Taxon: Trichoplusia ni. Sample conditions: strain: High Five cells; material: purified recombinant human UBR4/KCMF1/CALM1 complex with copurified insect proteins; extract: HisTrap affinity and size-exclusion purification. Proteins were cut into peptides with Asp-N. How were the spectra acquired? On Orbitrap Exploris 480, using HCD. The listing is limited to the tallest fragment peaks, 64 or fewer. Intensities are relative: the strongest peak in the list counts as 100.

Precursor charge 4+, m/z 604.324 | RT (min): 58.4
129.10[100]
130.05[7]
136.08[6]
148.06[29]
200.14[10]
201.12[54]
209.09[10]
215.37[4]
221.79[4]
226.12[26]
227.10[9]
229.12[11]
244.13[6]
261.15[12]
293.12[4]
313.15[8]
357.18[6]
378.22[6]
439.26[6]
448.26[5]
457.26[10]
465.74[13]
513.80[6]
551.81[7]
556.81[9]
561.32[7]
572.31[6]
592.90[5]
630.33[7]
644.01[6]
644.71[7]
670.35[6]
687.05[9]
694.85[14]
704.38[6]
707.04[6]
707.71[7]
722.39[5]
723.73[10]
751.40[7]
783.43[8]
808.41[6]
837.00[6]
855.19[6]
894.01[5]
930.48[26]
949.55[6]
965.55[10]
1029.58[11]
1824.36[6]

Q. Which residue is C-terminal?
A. Glutamate [E].

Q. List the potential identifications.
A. DLQKSVKNIESNKPEVKSELE, almost certain, 99%

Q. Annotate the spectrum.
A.
148.06 → y(1)
261.15 → y(2)
704.38 → y(6)
930.48 → y(8)
465.74 → y(8)^2+
630.33 → y(11)^2+
694.85 → y(12)^2+
751.40 → y(13)^2+
808.41 → y(14)^2+
644.01 → y(17)^3+
229.12 → b(2)
357.18 → b(3)
572.31 → b(5)
457.26 → b(8)^2+
513.80 → b(9)^2+
130.05 → y(1)-H2O
448.26 → b(8)-H2O^2+
670.35 → b(12)-NH3^2+
201.12 → a(2)
209.09 → internal-PE-H2O
227.10 → internal-PE

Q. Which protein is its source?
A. Histone-lysine N-methyltransferase 2C-like (LOC113500809, A0A7E5W9Z4), residues 1840 to 1860.

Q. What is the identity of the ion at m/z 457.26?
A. For m/z 457.26, the assignment is b(8)^2+: the first 8 residues (DLQKSVKN), charge 2+.